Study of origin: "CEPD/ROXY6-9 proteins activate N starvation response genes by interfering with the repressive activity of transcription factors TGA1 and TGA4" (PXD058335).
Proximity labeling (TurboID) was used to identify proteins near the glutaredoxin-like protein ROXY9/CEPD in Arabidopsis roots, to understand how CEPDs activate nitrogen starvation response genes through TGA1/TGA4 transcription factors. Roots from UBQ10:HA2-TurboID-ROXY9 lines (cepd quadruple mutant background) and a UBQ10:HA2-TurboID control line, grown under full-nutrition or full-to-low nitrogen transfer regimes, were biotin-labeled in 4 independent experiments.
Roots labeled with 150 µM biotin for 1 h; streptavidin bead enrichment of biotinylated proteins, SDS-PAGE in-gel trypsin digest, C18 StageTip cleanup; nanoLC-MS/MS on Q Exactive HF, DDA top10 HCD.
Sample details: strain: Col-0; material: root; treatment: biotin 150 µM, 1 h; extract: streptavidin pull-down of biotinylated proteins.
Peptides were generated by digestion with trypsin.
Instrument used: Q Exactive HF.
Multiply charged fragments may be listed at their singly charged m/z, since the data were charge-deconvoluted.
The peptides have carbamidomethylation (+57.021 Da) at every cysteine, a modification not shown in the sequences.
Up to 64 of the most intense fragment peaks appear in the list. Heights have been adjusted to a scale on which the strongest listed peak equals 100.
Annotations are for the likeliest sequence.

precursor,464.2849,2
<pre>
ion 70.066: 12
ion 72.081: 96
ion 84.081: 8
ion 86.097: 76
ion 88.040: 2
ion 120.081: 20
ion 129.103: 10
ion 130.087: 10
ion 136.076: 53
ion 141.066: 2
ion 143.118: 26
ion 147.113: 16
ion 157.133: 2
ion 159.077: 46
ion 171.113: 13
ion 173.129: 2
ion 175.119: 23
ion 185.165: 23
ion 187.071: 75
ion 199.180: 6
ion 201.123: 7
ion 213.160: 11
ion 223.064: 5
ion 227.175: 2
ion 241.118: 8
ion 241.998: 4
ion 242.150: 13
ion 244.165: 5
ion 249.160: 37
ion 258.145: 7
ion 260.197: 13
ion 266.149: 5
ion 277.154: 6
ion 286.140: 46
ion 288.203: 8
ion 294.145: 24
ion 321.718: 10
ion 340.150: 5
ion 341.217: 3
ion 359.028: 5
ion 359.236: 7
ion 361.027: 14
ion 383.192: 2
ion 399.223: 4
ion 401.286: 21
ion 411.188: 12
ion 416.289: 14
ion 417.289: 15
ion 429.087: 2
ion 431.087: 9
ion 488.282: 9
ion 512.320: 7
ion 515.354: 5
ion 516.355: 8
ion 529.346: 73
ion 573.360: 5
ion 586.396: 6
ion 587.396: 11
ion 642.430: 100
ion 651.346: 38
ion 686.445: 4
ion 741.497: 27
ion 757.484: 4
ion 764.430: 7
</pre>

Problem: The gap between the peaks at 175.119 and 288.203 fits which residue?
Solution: For a gap of 113.084, the match is leucine or isoleucine (L/I), with residue mass 113.084.

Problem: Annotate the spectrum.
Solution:
y1: 175.12
y2: 288.20
y3: 401.29
y4: 529.35
y5: 642.43
y5++: 321.72
y6: 741.50
b2: 187.07
b3: 286.14
b4: 399.22
y4-NH3: 512.32
a1: 88.04
a2: 159.08
a3: 258.15
int. AV-CO: 143.12
int. AV: 171.11
int. VI-CO: 185.17
int. LL-CO: 199.18
int. VI: 213.16
int. LL: 227.18
int. IQ: 242.15
int. VIQ: 341.22
Imm-V: 72.08
Imm-L/I: 86.10

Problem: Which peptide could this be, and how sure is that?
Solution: DAVIQLLR
Chance of being right: 0.99
Close rivals: -